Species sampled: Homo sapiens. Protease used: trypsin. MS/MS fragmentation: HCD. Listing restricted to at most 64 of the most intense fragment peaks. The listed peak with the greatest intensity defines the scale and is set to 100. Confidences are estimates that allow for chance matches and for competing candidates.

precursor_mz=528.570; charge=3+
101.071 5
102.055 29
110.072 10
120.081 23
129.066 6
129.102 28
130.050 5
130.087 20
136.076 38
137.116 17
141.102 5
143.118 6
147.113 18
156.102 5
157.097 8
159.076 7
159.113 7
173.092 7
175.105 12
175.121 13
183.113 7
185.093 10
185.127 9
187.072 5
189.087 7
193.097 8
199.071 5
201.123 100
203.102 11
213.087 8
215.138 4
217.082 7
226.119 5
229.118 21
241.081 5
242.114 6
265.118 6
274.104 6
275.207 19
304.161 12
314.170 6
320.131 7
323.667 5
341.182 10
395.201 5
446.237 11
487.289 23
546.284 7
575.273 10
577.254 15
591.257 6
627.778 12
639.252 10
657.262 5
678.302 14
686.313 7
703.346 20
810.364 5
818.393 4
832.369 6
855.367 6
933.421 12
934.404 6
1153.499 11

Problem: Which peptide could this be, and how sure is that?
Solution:
1. DLTTGYDDSQ(+0.98)PDKK | firm, 99%

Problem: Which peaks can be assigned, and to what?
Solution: 201.123 a2, 136.076 Y immonium, 129.102 y1-H2O, 487.289 y4, 229.118 b2, 130.087 y1-NH3, 275.207 y2, 147.113 y1, 577.254 y10^2, 678.302 y12^2, 933.421 y8, 627.778 y11^2, 1153.499 y10, 203.102 int. TT, 185.093 int. PD-CO, 341.182 int. PDK, 213.087 int. PD, 189.087 int. SQ(+0.98)-CO, 159.076 int. TG, 217.082 int. SQ(+0.98), 199.071 int. SQ(+0.98)-H2O, 215.138 int. LT, 818.393 y7